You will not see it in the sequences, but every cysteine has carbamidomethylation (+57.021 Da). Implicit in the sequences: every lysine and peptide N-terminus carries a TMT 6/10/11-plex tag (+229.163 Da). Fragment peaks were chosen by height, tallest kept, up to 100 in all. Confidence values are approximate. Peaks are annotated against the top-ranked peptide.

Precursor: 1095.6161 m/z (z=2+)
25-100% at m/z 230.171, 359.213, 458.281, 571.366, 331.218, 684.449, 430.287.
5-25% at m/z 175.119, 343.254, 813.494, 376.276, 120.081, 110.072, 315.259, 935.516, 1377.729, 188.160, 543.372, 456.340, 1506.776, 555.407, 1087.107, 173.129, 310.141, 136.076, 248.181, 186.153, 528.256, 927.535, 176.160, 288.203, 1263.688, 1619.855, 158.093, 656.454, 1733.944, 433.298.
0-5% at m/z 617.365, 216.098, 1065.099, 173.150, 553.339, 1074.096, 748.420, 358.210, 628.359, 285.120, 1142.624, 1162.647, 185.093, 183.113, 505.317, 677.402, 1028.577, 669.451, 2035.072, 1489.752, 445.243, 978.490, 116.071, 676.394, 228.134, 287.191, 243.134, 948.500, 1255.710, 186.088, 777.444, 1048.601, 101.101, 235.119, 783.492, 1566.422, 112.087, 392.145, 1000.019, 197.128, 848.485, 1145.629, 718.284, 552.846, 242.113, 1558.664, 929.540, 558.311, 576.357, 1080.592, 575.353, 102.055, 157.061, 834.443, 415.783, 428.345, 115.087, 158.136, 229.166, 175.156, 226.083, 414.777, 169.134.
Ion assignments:
* 102.055 = immonium E
* 112.087 = immonium R-NH3
* 158.093 = y1-NH3
* 175.119 = y1
* 216.098 = internal NT
* 228.134 = internal NL
* 230.171 = cleaved tag
* 243.134 = internal LE
* 288.203 = y2
* 331.218 = a1
* 358.210 = y3-NH3
* 359.213 = b1
* 430.287 = a2
* 458.281 = b2
* 543.372 = a3
* 571.366 = b3
* 575.353 = y5
* 656.454 = a4
* 676.394 = y6
* 684.449 = b4
* 777.444 = y7
* 813.494 = b5
* 848.485 = y8
* 927.535 = b6
* 935.516 = y9
* 1028.577 = b7
* 1048.601 = y10
* 1087.107 = p-NH3 2+
* 1142.624 = b8
* 1162.647 = y11
* 1255.710 = b9
* 1263.688 = y12
* 1377.729 = y13
* 1489.752 = y14-NH3
* 1506.776 = y14
* 1619.855 = y15
Possible peptides:
1) EVLLENTNLSATTSLSLR (99%)
Modified residues: only the fixed ones | Error: +3.2 ppm | Stretches of unproven order: S14-S16

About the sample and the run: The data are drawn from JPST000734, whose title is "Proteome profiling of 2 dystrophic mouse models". Species: Mus musculus. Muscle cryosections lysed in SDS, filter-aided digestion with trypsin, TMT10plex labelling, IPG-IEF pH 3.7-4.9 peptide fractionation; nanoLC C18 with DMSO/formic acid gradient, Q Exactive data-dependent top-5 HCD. Sample conditions: strain: C57BL/6 background; material: tibialis anterior muscle; health: mixed: healthy and Duchenne muscular dystrophy models; multiplexed genotypes: wild type, mdx, mdx52 (3 mice each); fraction: IEF fraction 45. Digestion enzyme: trypsin. Tandem mass spectra were obtained on Q Exactive by means of HCD fragmentation.